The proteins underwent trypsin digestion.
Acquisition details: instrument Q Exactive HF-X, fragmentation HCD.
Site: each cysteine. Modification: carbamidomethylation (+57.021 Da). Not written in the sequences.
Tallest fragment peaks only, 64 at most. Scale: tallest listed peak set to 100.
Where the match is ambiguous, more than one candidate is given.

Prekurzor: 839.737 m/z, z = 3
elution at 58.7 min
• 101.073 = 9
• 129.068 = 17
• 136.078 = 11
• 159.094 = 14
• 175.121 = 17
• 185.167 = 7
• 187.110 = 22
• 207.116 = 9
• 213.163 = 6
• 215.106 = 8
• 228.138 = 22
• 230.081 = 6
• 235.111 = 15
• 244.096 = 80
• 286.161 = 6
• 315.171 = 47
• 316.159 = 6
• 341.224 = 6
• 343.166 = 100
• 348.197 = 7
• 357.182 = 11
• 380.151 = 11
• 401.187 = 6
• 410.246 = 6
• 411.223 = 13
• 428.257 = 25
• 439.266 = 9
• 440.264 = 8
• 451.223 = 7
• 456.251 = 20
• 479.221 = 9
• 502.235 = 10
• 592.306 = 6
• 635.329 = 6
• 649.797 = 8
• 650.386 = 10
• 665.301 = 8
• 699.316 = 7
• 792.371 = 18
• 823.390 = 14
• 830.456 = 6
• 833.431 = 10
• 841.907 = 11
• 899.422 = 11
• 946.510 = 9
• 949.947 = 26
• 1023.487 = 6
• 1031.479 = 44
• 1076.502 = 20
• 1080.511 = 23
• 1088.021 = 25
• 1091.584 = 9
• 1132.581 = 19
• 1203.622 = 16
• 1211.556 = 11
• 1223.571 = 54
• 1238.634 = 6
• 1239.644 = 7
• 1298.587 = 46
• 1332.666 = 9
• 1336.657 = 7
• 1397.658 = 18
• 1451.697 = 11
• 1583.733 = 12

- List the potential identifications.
  GADVLYTDVWVSMGEEDKFAER (0.99)

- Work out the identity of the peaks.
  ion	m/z
a2	101.073
b2	129.068
immonium Y	136.078
immonium W	159.094
y1	175.121
int VL-CO	185.167
int VS	187.110
int VL	213.163
int DV	215.106
b3	244.096
int VW	286.161
a4	315.171
b4	343.166
int YTD	380.151
int DVW	401.187
a5	428.257
b5	456.251
int YTDV	479.221
int TDVW	502.235
y11++	649.797
y13++	792.371
y14++	841.907
y15++	899.422
y16++	949.947
y8	1023.487
y17++	1031.479
y9	1080.511
y18++	1088.021
y10	1211.556
y11	1298.587
y12	1397.658
y13	1583.733

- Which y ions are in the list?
  y1, y8, y9, y10, y11, y12, y13, y14, y15, y16, y17 and y18.

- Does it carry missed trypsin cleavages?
  It contains 1, located after K18.

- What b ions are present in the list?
  b2, b3, b4 and b5.

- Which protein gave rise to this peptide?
  Ornithine carbamoyltransferase (argF, A0AAW8R9Z6, Carnobacterium divergens), residues 225 to 246 (other genes whose proteins hold it: 1).